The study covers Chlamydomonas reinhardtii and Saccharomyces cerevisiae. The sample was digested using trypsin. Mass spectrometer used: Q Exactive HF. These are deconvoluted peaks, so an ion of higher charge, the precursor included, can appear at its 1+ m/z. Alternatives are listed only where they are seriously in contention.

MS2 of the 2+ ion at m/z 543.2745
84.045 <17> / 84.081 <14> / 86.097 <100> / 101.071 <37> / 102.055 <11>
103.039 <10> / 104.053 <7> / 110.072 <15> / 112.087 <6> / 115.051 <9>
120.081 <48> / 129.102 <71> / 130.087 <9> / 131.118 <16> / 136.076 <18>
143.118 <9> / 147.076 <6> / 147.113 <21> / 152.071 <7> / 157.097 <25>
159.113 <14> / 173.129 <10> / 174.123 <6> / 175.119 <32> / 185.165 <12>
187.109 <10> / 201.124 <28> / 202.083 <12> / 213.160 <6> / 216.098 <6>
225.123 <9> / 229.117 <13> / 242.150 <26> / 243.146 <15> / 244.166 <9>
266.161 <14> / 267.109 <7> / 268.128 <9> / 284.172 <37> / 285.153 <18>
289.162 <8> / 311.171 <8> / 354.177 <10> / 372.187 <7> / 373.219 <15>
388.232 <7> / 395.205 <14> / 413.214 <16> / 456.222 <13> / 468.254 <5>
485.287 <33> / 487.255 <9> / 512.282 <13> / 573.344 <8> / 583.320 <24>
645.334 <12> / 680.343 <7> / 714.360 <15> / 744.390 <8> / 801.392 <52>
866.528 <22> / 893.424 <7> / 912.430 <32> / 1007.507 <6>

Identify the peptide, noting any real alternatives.
- [Carbamyl]-LQSMAVEHK: 90%

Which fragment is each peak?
{"84.045": "imm. E-H2O", "84.081": "imm. K-NH3", "86.097": "imm. L/I", "101.071": "imm. Q", "102.055": "imm. E", "104.053": "imm. M", "110.072": "imm. H", "129.102": "a1", "130.087": "y1-NH3", "147.113": "y1", "157.097": "b1", "201.124": "int. VE-CO", "216.098": "int. QS", "229.117": "int. VE", "266.161": "y2-H2O", "267.109": "int. EH", "268.128": "b2-NH3", "284.172": "y2", "285.153": "b2", "354.177": "b3-H2O", "372.187": "b3", "395.205": "y3-H2O", "413.214": "y3", "456.222": "y8-H2O^2+", "512.282": "y4", "583.320": "y5", "714.360": "y6", "801.392": "y7", "912.430": "y8-NH3"}

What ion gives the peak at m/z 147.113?
The peak at m/z 147.113 is assigned to y1, which represents the last residue (K), charge 1+.

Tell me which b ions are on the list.
b1, b2 and b3.

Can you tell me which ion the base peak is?
m/z 86.097 is labelled imm. L/I, which refers to the immonium ion of leucine or isoleucine.

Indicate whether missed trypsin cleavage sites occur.
No, none.